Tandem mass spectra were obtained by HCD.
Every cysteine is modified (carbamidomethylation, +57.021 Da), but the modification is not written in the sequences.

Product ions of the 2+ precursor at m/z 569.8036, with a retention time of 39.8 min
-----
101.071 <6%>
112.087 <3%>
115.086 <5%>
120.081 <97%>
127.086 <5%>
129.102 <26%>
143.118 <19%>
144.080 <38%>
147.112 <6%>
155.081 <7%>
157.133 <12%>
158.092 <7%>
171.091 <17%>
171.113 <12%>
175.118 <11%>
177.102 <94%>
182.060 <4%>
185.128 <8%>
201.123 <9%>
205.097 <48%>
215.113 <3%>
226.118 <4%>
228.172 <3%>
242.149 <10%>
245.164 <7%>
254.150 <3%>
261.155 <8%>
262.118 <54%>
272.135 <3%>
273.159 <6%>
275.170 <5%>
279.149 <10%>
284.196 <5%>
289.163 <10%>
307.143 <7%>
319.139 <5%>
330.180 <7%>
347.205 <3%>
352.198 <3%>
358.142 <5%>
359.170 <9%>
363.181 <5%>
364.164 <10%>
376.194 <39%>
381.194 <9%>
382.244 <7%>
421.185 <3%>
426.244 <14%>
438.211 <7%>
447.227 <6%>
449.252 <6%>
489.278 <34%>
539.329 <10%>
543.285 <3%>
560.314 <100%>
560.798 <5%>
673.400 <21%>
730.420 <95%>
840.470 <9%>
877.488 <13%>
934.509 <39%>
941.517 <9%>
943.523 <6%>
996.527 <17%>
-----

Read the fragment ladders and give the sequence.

The precursor appears at m/z 569.8036 with charge 2+; its neutral mass is 1137.593 Da.

y series | from C-terminus | start H2O + H+ (19.018):
y1 175.118: +156.100 = R
y(n) 289.163: +114.045 = maybe N, or G + G
y(n) 376.194: +87.031 = S
y(n) 489.278: +113.084 = L/I
y(n) 560.314: +71.036 = A
y(n) 673.400: +113.086 = L/I
y(n) 730.420: +57.020 = G
y(n) 877.488: +147.068 = F
y(n) 934.509: +57.021 = G
From the last y ion to the whole peptide (MH+): 204.09 = tentatively F + G, order unknown

Reading the b ions from the N-terminus, with a proton (1.007) as the start:
b2 205.097: +204.090 = tentatively F + G, order unknown
b3 262.118: +57.021 = G

Sequence with mass gaps: <204.090>GFGLALS<114.045>R. L is written for L/I.

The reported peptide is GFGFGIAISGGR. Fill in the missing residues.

GF accounts for the 204.090 gap (calc. 204.090).
GG accounts for the 114.045 gap (calc. 114.043).
Whole peptide: calculated 1137.593 Da, measured 1137.593.

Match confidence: 0.99
Assigned peaks: 112.087 [immonium R-NH3] | 120.081 [immonium F] | 143.118 [GI-CO internal] | 157.133 [IA-CO internal] | 158.092 [y1-NH3] | 171.113 [GI internal] | 175.118 [y1] | 177.102 [a2] | 185.128 [IA internal] | 201.123 [IS internal] | 205.097 [b2] | 215.113 [y2-NH3] | 242.149 [GIA internal] | 262.118 [b3] | 272.135 [y3-NH3] | 289.163 [y3] | 359.170 [y4-NH3] | 376.194 [y4] | 489.278 [y5] | 543.285 [y6-NH3] | 560.314 [y6] | 560.798 [precursor-H2O++] | 673.400 [y7] | 730.420 [y8] | 877.488 [y9] | 934.509 [y10]